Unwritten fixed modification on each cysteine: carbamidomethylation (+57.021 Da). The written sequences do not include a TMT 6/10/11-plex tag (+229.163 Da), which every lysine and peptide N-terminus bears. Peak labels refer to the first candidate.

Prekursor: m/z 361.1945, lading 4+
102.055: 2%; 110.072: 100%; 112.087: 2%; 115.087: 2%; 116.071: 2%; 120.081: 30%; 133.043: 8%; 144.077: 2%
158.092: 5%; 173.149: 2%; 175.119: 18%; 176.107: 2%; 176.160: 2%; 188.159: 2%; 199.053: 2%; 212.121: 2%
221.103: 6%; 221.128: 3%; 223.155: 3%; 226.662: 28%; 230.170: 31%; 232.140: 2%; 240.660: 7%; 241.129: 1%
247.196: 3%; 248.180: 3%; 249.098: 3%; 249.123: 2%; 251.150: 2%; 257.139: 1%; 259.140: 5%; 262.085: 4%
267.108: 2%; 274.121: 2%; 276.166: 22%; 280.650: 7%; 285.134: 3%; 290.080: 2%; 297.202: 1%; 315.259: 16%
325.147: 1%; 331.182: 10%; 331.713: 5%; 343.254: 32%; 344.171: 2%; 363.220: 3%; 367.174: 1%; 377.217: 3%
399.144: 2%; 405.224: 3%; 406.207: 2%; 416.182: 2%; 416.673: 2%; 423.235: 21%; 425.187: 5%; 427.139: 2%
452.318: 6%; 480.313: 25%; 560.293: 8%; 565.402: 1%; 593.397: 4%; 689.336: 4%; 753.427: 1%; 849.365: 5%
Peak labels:
- Imm-E, 102.055
- Imm-H, 110.072
- Imm-R-NH3, 112.087
- Imm-F, 120.081
- Imm-C(cam), 133.043
- y1-NH3, 158.092
- y1, 175.119
- y3(2+), 212.121
- internal FT-CO, 221.128
- internal HI-CO, 223.155
- tag ion, 230.170
- b2(2+), 240.660
- internal EH-H2O, 249.098
- internal FT, 249.123
- internal HI, 251.150
- internal HF-CO, 257.139
- y2-NH3, 259.140
- internal CE-CO, 262.085
- internal EH, 267.108
- internal IC, 274.121
- y2, 276.166
- y4(2+), 280.650
- internal HF, 285.134
- internal CE, 290.080
- b3(2+), 297.202
- a1, 315.259
- b1, 343.254
- y8(3+), 367.174
- b4(2+), 377.217
- y3-H2O, 405.224
- y3-NH3, 406.207
- y6-H2O(2+), 416.182
- y6-NH3(2+), 416.673
- y3, 423.235
- y6(2+), 425.187
- internal CEH, 427.139
- a2, 452.318
- b2, 480.313
- y4, 560.293
- a3, 565.402
- b3, 593.397
- y5, 689.336
- b4, 753.427
- y6, 849.365
Possible sequences:
- LHICEHFTR - 0.99
Mods: only the fixed ones
Chemical formula: C61[13C]4H101N18[15N]O16S
Calculated mass: 1440.7499 Da
Precursor mass error: -0.7 ppm
Intensity explained: 83%
Bonds covered: 8 of 8
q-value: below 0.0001
Observed mass: 1440.749 Da

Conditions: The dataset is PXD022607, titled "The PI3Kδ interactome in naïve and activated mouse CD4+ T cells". Biological source: Mus musculus. Sample conditions: material: CD4+ T cell blasts; extract: streptavidin affinity purification; mixed: p110δ-AviTag vs control pull-down, unstimulated vs TCR-stimulated. Proteins were proteolysed with trypsin. Spectra were acquired by HCD fragmentation; the instrument was Q Exactive Plus.